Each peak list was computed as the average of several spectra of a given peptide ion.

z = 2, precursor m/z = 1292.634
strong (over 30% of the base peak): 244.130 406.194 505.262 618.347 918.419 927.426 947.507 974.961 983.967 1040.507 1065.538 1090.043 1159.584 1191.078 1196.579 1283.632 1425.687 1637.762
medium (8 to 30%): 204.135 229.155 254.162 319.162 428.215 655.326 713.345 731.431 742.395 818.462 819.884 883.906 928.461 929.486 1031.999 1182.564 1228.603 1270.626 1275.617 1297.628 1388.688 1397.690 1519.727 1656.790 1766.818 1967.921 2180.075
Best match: RPNLFNWHMTQPDESILVSDGK (99%)
Modifications: none
Theoretical neutral mass: 2583.2540 Da
Bonds covered: 15 of 21
Protein: Outer-membrane lipoprotein carrier protein (lolA, P61316)
Identified fragments: 204.135 y2; 254.162 b2; 319.162 y3; 406.194 y4; 505.262 y5; 618.347 y6; 655.326 int(PDESIL); 713.345 b11^2; 731.431 y7; 742.395 b6; 818.462 y8; 883.906 b14^2; 918.419 b15-H2O^2; 927.426 b15^2; 929.486 y9-H2O; 947.507 y9; 974.961 b16-H2O^2; 983.967 b16^2; 1031.999 b17-NH3^2; 1040.507 b17^2; 1065.538 b8; 1090.043 b18^2; 1159.584 y11; 1182.564 b20-NH3^2; 1191.078 b20^2; 1196.579 b9; 1270.626 y12-NH3; 1283.632 p-H2O^2; 1297.628 b10; 1388.688 y13; 1397.690 a11; 1425.687 b11; 1519.727 y14; 1637.762 b13; 1656.790 y15; 1766.818 b14

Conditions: The analysed material came from Escherichia coli. Spectra were acquired by HCD fragmentation.